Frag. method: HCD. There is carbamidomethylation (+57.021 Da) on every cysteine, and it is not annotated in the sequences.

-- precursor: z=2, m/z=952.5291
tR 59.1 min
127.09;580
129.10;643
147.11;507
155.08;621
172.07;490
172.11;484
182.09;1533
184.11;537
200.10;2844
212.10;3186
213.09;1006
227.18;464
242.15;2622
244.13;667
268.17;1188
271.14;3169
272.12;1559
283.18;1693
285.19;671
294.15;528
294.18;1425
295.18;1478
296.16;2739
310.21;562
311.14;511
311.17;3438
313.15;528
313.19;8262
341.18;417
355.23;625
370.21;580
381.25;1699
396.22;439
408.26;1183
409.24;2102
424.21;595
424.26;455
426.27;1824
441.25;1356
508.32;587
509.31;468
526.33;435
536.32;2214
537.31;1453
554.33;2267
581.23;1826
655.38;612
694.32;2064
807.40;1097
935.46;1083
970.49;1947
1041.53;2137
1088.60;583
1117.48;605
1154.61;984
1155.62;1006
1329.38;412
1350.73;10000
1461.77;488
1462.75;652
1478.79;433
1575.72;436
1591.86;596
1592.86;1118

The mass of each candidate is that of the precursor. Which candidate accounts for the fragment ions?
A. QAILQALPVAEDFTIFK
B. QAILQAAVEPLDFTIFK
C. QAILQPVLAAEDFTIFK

Answer: C, QAILQPVLAAEDFTIFK.

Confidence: almost certain, 99%
Assigned peaks: 147.11 y1; 294.18 y2; 508.32 y4; 655.38 y5; 970.49 y8; 1041.53 y9; 1154.61 y10; 1350.73 y12; 1478.79 y13; 1591.86 y14; 200.10 b2; 313.19 b3; 426.27 b4; 554.33 b5; 129.10 y1-H2O; 1461.77 y13-NH3; 182.09 b2-H2O; 295.18 b3-H2O; 296.16 b3-NH3; 408.26 b4-H2O; 409.24 b4-NH3; 536.32 b5-H2O; 537.31 b5-NH3; 1592.86 b15-H2O; 172.11 a2; 285.19 a3; 526.33 a5; 227.18 internal IL; 242.15 internal LQ; 272.12 internal AAE; 310.21 internal PVL; 355.23 internal ILQ; 381.25 internal PVLA; 1155.62 y10 13C